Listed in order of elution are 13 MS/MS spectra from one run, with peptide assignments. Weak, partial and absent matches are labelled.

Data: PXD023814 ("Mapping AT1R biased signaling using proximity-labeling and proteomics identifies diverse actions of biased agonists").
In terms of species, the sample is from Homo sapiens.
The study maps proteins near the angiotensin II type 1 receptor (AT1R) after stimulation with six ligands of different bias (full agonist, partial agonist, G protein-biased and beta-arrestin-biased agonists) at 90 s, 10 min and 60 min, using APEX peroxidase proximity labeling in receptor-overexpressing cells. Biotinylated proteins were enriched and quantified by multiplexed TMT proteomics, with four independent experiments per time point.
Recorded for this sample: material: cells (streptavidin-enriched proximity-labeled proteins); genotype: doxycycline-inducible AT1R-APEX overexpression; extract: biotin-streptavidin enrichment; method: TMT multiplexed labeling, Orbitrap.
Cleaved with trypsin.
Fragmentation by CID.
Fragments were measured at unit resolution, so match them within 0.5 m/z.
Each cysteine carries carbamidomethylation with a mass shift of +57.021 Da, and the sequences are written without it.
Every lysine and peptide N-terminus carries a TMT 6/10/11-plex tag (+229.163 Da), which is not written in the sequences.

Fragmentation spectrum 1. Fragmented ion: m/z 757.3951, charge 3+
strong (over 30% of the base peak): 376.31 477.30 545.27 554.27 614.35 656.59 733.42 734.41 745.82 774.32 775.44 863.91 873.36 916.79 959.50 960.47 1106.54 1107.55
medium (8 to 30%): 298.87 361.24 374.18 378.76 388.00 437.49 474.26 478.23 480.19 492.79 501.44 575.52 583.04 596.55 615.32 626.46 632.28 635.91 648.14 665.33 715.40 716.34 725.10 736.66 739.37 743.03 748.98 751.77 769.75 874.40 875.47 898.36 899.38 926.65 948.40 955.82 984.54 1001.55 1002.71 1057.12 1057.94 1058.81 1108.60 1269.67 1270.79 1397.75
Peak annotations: y1 at 376.31, y2 at 477.30, y3 at 614.35, y4 at 774.32, y5 at 873.36, y6 at 1001.55, y6++ at 501.44, y7++ at 583.04, y8++ at 656.59, y10++ at 769.75, y12++ at 863.91, y13++ at 899.38, y14++ at 955.82, b1 at 361.24, b2 at 474.26, b3 at 545.27, b4 at 632.28, b5 at 733.42, b7 at 959.50, b7++ at 480.19, b8 at 1106.54, b8++ at 554.27, b9 at 1269.67, b10 at 1397.75, b11++ at 748.98, b14++ at 948.40, b5-H2O at 715.40, b9-H2O++ at 626.46, y2 isotope at 478.23, y3 isotope at 615.32, b5 isotope at 734.41, y4 isotope at 775.44, y5 isotope at 874.40, b7 isotope at 960.47, b8 isotope at 1107.55, b9 isotope at 1270.79
Putative IDs:
  MLASTPEFYQVCHTK, probability 99%
Theoretical neutral mass: 2269.1641 Da
Protein's organism: Homo sapiens
Peptide ends: one end was not made by the enzyme

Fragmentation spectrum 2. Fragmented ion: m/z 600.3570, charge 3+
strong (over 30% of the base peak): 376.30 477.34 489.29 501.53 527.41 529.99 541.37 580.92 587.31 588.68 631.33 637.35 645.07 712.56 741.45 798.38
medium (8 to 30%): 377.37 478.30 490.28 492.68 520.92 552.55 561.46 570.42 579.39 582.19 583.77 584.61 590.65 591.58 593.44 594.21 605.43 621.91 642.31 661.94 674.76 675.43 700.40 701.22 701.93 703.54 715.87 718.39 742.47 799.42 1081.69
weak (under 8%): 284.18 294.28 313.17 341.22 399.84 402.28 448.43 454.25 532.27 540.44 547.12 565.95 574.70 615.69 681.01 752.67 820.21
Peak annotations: y1 at 376.30, y2 at 477.34, y3 at 605.43, y4 at 718.39, y6++ at 501.53, y7++ at 529.99, y8++ at 579.39, b4 at 642.31, b5 at 741.45, b6 at 798.38, b6++ at 399.84, b7++ at 448.43, b8 at 1081.69, b8++ at 541.37, b10++ at 661.94, b11++ at 712.56, y4-H2O at 700.40, y7-H2O++ at 520.92, y8-H2O++ at 570.42, b8-H2O++ at 532.27, b11-H2O++ at 703.54, y1 isotope at 377.37, y2 isotope at 478.30, b5 isotope at 742.47, b6 isotope at 799.42
Putative IDs:
  QANVVGPWIQTK, probability 99%
Theoretical neutral mass: 1798.0507 Da
Protein's organism: Homo sapiens
Peptide ends: one end was not made by the enzyme

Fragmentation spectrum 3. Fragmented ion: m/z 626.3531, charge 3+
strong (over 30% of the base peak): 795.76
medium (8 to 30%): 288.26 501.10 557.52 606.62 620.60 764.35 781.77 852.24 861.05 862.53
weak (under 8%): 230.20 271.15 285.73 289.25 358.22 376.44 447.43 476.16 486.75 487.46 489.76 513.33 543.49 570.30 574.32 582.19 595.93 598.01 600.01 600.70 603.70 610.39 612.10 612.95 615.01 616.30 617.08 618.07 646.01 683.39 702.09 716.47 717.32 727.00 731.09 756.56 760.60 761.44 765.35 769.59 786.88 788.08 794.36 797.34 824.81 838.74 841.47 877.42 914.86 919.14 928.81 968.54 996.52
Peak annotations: none
Putative IDs: not identified

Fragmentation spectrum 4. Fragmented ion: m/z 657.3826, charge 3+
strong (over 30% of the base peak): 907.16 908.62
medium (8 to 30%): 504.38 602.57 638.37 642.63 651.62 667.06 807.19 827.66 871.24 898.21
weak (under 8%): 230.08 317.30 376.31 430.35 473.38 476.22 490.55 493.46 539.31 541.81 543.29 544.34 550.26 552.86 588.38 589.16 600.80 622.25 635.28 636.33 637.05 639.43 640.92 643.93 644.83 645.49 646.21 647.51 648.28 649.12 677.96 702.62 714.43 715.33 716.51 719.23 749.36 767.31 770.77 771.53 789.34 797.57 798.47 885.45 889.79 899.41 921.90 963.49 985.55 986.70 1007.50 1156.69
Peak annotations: y1 at 376.31, y2 at 539.31, y3 at 638.37, y8++ at 600.80, y10++ at 714.43, y12++ at 827.66, b1 at 317.30, b2 at 430.35, b3 at 543.29, b10++ at 667.06, b11++ at 716.51, precursor-H2O+++ at 651.62, b3 isotope at 544.34, y3 isotope at 639.43
Putative IDs:
  SLIINTNPVEVYK, carrying a sodium ion in place of a proton (+21.982 Da) at an undetermined site, probability 90%
Protein's organism: Homo sapiens

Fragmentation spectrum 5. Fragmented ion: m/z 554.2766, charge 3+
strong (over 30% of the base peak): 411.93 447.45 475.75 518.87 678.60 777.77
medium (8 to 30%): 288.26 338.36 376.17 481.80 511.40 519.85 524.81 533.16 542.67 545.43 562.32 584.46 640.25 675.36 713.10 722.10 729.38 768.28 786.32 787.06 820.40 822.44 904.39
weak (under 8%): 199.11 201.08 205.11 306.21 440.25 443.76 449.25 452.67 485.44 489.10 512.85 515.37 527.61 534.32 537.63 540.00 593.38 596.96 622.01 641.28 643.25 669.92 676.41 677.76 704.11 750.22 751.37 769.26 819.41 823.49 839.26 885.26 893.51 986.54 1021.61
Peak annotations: y3 at 306.21, y6 at 640.25, y7 at 768.28, y8 at 839.26, y9 at 986.54, b3 at 562.32, b4 at 675.36, b4++ at 338.36, b5 at 822.44, b5++ at 411.93, b6 at 893.51, b6++ at 447.45, b7 at 1021.61, b7++ at 511.40, b9++ at 596.96, b10++ at 678.60, b11++ at 722.10, b12++ at 786.32, y2-H2O at 201.08, b11-H2O++ at 713.10, y6 isotope at 641.28, b4 isotope at 676.41, b5 isotope at 823.49
Putative IDs:
  FNALFAQGNYSEA, probability 90%
Theoretical neutral mass: 1659.8096 Da
Protein's organism: Homo sapiens
Peptide ends: one end was not made by the enzyme

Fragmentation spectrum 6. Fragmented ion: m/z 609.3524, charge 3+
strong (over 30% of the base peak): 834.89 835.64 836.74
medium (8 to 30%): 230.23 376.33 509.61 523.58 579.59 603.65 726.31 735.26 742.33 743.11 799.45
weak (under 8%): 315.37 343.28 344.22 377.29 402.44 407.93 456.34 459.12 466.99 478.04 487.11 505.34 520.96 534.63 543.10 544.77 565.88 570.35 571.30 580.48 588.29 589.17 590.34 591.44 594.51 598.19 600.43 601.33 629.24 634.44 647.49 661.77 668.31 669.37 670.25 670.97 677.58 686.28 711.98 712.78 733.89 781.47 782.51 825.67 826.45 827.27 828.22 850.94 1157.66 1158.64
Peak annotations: y1 at 376.33, y2 at 505.34, y3 at 668.31, y4 at 781.47, y7++ at 579.59, y10++ at 742.33, b1 at 343.28, b3 at 570.35, b4 at 669.37, b7++ at 523.58, b8 at 1158.64, b10++ at 726.31, a1 at 315.37, precursor-H2O+++ at 603.65, y1 isotope at 377.29, b3 isotope at 571.30, b4 isotope at 670.25, y4 isotope at 782.51
Putative IDs:
  ILNVPQELYEK with a sodium ion in place of a proton (+21.982 Da); the site is not settled, probability 90%
Protein's organism: Homo sapiens

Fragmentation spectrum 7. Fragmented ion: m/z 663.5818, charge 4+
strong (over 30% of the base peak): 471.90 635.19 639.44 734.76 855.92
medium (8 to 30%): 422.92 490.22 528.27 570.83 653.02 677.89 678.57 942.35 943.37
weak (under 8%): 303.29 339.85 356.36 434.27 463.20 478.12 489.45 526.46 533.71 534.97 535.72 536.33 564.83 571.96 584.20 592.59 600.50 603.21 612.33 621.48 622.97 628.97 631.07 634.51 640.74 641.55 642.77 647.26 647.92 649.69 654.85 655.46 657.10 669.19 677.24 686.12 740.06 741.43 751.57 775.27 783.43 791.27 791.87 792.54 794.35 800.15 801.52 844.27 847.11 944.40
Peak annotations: y2 at 303.29, y7 at 942.35, y7++ at 471.90, b9++ at 570.83, b10++ at 621.48, b11++ at 677.89, b12++ at 734.76, b14++ at 855.92, y7-H3PO4 at 844.27, precursor-H3PO4++++ at 639.44, y7 isotope at 943.37
Putative IDs:
  QGAIYHGLATLLNQPS(ph)PM(ox)MQR, probability 70%
  QGAIYHGLATLLNQPS(ph)PMM(ox)QR, probability 20%
  QGAIYHGLATLLNQPS(ph)P(ox)MMQR, probability 5%
The site of the modification is ambiguous.
Protein's organism: Homo sapiens

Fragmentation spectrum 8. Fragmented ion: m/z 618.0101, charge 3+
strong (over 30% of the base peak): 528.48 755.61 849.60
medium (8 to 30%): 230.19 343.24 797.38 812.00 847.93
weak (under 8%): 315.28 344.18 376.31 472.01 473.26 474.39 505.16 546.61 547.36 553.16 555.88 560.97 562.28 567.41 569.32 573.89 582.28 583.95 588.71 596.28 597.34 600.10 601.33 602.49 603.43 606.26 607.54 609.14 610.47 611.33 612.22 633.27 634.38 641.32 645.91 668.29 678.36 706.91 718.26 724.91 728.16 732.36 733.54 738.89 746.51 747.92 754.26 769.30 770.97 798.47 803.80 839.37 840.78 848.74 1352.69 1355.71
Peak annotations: none
Putative IDs: no reliable match

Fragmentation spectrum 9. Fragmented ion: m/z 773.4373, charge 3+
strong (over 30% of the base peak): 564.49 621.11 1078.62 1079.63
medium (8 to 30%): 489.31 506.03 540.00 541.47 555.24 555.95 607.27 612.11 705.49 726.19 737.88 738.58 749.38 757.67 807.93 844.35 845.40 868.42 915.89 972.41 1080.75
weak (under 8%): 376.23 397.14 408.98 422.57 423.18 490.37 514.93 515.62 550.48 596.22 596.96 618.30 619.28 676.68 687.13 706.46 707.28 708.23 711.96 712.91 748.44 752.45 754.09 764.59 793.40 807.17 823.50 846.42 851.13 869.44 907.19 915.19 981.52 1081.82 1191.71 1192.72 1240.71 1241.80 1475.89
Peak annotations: y1 at 376.23, y2 at 489.31, y3 at 618.30, y4 at 705.49, y5 at 868.42, y6 at 981.52, y7 at 1078.62, y7++ at 540.00, y8 at 1191.71, y11++ at 737.88, b4 at 707.28, b5 at 844.35, b8++ at 564.49, b9 at 1240.71, b9++ at 621.11, b11++ at 726.19, b12++ at 807.93, b13++ at 851.13, b14++ at 915.89, b15++ at 972.41, b8-H2O++ at 555.24, y2 isotope at 490.37, y3 isotope at 619.28, y4 isotope at 706.46, b4 isotope at 708.23, b5 isotope at 845.40, y5 isotope at 869.44, y7 isotope at 1079.63
Putative IDs:
  AFVCHPSVLPIYSELK, probability 99%
Theoretical neutral mass: 2317.2910 Da
Protein's organism: Homo sapiens
Peptide ends: one end was not made by the enzyme

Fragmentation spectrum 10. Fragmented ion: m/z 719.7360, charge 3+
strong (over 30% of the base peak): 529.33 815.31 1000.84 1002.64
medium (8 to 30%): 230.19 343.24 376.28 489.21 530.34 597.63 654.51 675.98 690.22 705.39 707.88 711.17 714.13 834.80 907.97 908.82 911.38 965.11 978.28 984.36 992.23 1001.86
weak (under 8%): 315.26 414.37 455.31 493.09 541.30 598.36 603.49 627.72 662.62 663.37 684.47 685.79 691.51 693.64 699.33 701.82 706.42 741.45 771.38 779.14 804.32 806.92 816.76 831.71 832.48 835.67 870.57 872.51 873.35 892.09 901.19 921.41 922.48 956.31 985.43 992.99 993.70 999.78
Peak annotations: y1 at 376.28, y2 at 489.21, y10++ at 663.37, y12++ at 741.45, y13++ at 815.31, y14++ at 872.51, y15++ at 907.97, b1 at 343.24, b2 at 414.37, b3 at 529.33, b14++ at 834.80, y10-H2O++ at 654.51, a1 at 315.26, a5 at 705.39, b3 isotope at 530.34
Putative IDs:
  LADFGVAGQLTDTQIK, carrying a sodium ion in place of a proton (+21.982 Da) at an undetermined site, probability 90%

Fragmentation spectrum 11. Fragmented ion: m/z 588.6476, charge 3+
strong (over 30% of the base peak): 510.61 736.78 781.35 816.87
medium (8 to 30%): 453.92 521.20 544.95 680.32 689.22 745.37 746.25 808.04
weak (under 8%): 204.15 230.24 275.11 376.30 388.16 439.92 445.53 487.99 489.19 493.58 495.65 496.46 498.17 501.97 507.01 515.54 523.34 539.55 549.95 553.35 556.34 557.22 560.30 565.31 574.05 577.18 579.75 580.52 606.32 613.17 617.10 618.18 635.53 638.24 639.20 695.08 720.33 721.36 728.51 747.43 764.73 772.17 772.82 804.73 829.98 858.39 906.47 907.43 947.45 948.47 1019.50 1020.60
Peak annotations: y2 at 204.15, y3 at 275.11, y4 at 388.16, y7 at 745.37, y8 at 858.39, b3 at 606.32, b4 at 720.33, b5 at 906.47, b5++ at 453.92, b6 at 1019.50, b6++ at 510.61, b9++ at 689.22, b11++ at 781.35, b12++ at 816.87, b9-H2O++ or b9-NH3++ at 680.32, b4 isotope at 721.36
Putative IDs:
  NYVNWIQQTIAAN, probability 90%
Theoretical neutral mass: 1762.9205 Da
Protein's organism: Sus scrofa
Peptide ends: one end was not made by the enzyme

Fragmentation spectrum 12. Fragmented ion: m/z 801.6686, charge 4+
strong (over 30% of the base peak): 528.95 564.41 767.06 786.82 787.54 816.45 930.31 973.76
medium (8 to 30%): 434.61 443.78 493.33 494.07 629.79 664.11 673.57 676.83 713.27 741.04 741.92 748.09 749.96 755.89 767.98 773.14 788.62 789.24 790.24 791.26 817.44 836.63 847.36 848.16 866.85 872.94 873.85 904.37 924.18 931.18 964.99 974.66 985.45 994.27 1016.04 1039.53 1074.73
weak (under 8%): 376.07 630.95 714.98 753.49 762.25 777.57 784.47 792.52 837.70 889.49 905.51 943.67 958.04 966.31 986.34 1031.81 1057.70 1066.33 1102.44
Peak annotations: y6 at 790.24, y7 at 904.37, y13++ at 767.06, y14++ at 816.45, y15++ at 872.94, y16++ at 930.31, y17++ at 973.76, y19++ at 1074.73, b7 at 985.45, b8++ at 528.95, b13++ at 786.82, b14++ at 836.63, y4 or b9++ at 564.41, b5 or y6-NH3 at 773.14, b7 isotope at 986.34
Putative IDs:
  EAIETIVAAMSNLVPPVELANPENQFR with a sodium ion in place of a proton (+21.982 Da) (unlocalised), probability 40%

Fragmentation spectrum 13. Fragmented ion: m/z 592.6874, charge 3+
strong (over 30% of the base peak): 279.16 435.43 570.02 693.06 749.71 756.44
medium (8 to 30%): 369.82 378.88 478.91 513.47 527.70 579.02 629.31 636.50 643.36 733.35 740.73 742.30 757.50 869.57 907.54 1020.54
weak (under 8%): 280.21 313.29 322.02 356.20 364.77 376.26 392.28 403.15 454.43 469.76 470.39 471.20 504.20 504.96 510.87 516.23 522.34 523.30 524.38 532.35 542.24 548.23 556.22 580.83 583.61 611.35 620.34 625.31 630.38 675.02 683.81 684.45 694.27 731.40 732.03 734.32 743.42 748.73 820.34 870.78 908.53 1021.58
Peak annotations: y2 at 279.16, y3 at 392.28, y5 at 620.34, y6 at 733.35, y7 at 820.34, y8 at 907.54, y9 at 1020.54, b4 at 643.36, b5 at 756.44, b5++ at 378.88, b6 at 869.57, b6++ at 435.43, b7++ at 478.91, b8++ at 522.34, b9++ at 579.02, b10++ at 636.50, b11++ at 693.06, b12++ at 749.71, b8-H2O++ at 513.47, b9-H2O++ at 570.02, b12-H2O++ at 740.73, y6 isotope at 734.32, b5 isotope at 757.50, y8 isotope at 908.53, y9 isotope at 1021.58
Putative IDs:
  VLNSIISSLDLLPY, probability 90%
Theoretical neutral mass: 1775.0283 Da
Protein's organism: Homo sapiens
Peptide ends: one end was not made by the enzyme